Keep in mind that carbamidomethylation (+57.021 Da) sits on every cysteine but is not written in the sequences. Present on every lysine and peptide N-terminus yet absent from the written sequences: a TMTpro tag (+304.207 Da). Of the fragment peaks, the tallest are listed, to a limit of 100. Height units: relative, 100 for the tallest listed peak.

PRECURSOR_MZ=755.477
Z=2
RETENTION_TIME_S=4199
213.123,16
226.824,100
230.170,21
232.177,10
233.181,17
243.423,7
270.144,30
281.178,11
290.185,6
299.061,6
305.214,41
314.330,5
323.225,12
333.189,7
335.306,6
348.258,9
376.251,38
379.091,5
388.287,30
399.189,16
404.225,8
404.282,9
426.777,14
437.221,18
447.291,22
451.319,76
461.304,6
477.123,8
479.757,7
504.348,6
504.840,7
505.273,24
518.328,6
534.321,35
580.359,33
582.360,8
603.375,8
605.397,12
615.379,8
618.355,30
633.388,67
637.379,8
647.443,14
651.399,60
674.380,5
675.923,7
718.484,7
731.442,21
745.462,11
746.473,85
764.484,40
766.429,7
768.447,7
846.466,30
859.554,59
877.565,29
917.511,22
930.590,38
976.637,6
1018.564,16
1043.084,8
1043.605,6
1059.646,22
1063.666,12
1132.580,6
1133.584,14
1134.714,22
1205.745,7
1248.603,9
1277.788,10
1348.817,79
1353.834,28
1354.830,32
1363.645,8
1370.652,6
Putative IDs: {"AASVLLAEK": "99%"}
Modifications: only the fixed ones
Monoisotopic mass: 1508.9423 Da
Matched intensity: 46%
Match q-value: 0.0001
Taxon: Bdellovibrio bacteriovorus
Marked peaks: cleaved tag (305.214); a1 (348.258); b1 (376.251); b2 (447.291); y1 (451.319); b3 (534.321); y2 (580.359); a4 (605.397); b4-H2O (615.379); b4 (633.388); y3 (651.399); b5 (746.473); y4 (764.484); b6 (859.554); y5 (877.565); b7 (930.590); y6 (976.637); b8 (1059.646); y7 (1063.666); y8 (1134.714)

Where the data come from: The sample was sourced from Bdellovibrio bacteriovorus HD100. The sample: strain: HD100 and K-12 MG1655; material: cell pellet; genotype: wild type; medium: Ca/HEPES buffer. The sample was digested using trypsin. Spectrometer: Orbitrap Fusion Lumos.